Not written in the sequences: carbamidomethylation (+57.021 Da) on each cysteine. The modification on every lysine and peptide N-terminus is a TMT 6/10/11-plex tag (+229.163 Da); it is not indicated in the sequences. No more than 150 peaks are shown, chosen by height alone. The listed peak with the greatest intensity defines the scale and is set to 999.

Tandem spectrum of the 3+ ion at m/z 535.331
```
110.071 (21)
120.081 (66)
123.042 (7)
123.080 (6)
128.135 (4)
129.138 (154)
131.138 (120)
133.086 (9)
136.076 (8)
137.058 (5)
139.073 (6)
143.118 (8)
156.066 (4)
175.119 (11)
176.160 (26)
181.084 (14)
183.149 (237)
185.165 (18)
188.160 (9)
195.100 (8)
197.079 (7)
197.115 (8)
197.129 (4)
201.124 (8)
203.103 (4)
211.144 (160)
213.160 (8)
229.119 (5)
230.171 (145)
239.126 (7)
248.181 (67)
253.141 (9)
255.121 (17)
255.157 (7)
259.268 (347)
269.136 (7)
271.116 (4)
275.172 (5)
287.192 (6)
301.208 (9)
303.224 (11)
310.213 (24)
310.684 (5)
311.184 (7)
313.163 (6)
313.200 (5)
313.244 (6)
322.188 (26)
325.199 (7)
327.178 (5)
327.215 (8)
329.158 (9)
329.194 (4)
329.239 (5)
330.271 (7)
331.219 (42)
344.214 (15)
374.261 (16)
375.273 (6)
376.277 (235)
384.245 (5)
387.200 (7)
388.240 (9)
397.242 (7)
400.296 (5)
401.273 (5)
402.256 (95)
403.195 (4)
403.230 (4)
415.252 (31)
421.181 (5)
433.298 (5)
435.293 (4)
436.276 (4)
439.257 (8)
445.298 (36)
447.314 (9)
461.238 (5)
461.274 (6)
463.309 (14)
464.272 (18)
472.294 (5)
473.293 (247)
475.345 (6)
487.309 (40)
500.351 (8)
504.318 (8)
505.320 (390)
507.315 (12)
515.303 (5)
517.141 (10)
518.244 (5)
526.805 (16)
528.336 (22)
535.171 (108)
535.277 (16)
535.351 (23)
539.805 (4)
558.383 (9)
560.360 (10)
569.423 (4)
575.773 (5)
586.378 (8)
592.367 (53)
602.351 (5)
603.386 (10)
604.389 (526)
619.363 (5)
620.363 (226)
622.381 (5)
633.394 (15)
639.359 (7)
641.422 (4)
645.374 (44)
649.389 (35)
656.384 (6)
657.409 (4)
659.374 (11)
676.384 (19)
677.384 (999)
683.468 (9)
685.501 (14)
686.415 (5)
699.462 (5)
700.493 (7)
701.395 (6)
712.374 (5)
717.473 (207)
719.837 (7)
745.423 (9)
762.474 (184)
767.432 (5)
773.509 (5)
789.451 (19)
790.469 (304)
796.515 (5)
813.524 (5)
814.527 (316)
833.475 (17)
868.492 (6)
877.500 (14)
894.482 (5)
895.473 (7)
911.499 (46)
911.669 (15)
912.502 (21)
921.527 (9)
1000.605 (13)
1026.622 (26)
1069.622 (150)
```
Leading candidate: TAAFGIPLVEK
Est. probability: 0.99
Molecular formula: C70[13C]8H128N14[15N]2O19
Theoretical neutral mass: 1602.9751 Da
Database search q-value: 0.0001
Fragment matches:
- 120.081: Imm-F
- 128.135: tag reporter
- 129.138: tag reporter
- 131.138: tag reporter
- 183.149: internal-IP-CO
- 185.165: internal-LV-CO
- 201.124: internal-VE-CO
- 211.144: internal-IP
- 213.160: internal-LV
- 229.119: internal-VE
- 230.171: intact tag
- 303.224: a1
- 310.213: internal-PLV
- 331.219: b1
- 374.261: a2
- 376.277: y1
- 384.245: b2-H2O
- 402.256: b2
- 439.257: internal-PLVE
- 445.298: a3
- 473.293: b3
- 487.309: y2-H2O
- 505.320: y2
- 586.378: y3-H2O
- 592.367: a4
- 602.351: b4-H2O
- 604.389: y3
- 620.363: b4
- 649.389: a5
- 659.374: b5-H2O
- 677.384: b5
- 699.462: y4-H2O
- 717.473: y4
- 762.474: a6
- 790.469: b6
- 796.515: y5-H2O
- 814.527: y5
- 1000.605: b8

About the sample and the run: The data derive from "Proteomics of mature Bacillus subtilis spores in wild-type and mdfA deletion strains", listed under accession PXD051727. Sampled organism(s): Bacillus subtilis PY79. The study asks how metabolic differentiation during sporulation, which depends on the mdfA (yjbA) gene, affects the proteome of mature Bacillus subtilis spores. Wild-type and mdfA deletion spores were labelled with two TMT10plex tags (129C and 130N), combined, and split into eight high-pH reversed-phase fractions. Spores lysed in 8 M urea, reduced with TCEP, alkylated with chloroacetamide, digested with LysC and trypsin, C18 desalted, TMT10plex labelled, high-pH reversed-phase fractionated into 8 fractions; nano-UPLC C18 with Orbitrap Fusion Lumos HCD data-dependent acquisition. Conditions of this sample: strain: PY79; material: mature spores; extract: high pH reversed-phase peptide fraction; fraction: 6. Digestion was done with trypsin.